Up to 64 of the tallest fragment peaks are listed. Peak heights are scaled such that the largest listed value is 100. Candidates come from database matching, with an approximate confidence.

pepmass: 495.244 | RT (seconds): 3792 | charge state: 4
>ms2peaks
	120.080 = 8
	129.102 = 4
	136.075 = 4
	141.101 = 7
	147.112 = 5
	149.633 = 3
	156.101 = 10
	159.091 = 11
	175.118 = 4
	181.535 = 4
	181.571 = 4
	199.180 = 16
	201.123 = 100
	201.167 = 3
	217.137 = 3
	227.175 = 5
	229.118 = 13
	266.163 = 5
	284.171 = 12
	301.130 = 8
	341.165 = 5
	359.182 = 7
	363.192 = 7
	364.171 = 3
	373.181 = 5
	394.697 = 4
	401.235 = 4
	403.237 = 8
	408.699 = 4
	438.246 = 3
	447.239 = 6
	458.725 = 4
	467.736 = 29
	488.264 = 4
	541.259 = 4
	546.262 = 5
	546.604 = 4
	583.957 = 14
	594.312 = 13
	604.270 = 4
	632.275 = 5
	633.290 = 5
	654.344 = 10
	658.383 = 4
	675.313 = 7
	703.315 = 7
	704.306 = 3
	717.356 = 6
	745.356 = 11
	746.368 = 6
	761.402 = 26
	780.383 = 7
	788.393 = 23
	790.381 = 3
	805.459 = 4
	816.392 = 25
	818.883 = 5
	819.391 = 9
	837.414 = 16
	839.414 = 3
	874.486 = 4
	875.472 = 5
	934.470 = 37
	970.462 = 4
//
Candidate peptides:
- DIIMRPSC(cam)APGWFYHK, probability 99%
PTMs: carbamidomethylation on C8
Elemental formula: C91H132N24O22S2
Calculated mass: 1976.9389 Da
Backbone bonds with an ion: 10 of 15
Protein match: Regenerating islet-derived protein 4 (REG4, Q9BYZ8)
Residues: 23-38
Taxon: Homo sapiens
Measured neutral mass: 1976.947 Da
Peptide ends: one end was not made by the enzyme
What each peak is: [(201.123, "a2+"), (934.470, "y7+"), (467.736, "y7++"), (837.414, "y6+"), (583.957, "y14+++"), (229.118, "b2+"), (594.312, "y4+"), (284.171, "y2+"), (159.091, "W immonium"), (819.391, "y13++ isotope"), (120.080, "F immonium"), (301.130, "internal YH"), (675.313, "y11++"), (780.383, "y5+"), (447.239, "y3+"), (266.163, "y2-H2O+"), (147.112, "y1+"), (818.883, "y13++"), (546.262, "y13+++"), (341.165, "internal PGW"), (136.075, "Y immonium"), (401.235, "internal IMR"), (129.102, "y1-H2O+")]

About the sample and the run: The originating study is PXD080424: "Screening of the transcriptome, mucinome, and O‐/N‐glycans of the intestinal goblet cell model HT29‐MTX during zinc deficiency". Source organism: Homo sapiens. Cleaved with trypsin. The mass spectrometer used was Orbitrap Eclipse, with HCD as the fragmentation method.